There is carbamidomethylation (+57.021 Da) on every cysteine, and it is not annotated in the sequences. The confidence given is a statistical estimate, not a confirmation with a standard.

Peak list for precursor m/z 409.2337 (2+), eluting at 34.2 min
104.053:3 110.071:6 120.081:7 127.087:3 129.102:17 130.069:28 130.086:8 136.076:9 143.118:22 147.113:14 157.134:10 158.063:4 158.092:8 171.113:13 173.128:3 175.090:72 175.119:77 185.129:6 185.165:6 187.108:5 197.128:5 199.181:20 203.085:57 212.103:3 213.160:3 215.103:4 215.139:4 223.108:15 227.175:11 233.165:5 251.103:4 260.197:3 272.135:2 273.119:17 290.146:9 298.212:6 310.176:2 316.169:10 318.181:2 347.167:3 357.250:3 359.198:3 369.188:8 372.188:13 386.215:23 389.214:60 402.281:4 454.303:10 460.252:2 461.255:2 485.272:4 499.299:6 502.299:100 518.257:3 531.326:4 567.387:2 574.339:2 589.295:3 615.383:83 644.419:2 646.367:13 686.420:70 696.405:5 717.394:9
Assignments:
502.30 → y4
615.38 → y5
175.12 → y1
175.09 → a2
686.42 → y6
389.21 → y3
203.09 → b2
199.18 → internal-II-CO
273.12 → y2-NH3
372.19 → y3-NH3
227.18 → internal-II
157.13 → internal-AI-CO
316.17 → b3
290.15 → y2
158.09 → y1-NH3
185.13 → internal-AI
298.21 → internal-AII
185.17 → internal-IV-CO
187.11 → internal-VD-CO
485.27 → y4-NH3
215.10 → internal-VD
213.16 → internal-IV
104.05 → imm(M)
272.14 → y2-H2O
Sequences that fit: {"MAIIVDR": "99%"}
Intensity explained: 70% | Backbone bonds with an ion: 6 of 6 | From protein: Malate synthase G (glcB, A0AA86DYH8) | Organism: Sulfurospirillum multivorans | Neutral mass: 816.453 Da

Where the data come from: Species listed for the study: Sulfurospirillum multivorans and Sulfurospirillum cavolei NBRC 109482. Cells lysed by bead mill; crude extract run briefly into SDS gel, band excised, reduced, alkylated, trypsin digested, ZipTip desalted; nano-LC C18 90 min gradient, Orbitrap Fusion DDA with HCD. The sample: material: cells; extract: crude extract, short SDS gel cleanup. The proteins underwent trypsin digestion. MS/MS on Orbitrap Fusion, fragmentation by HCD.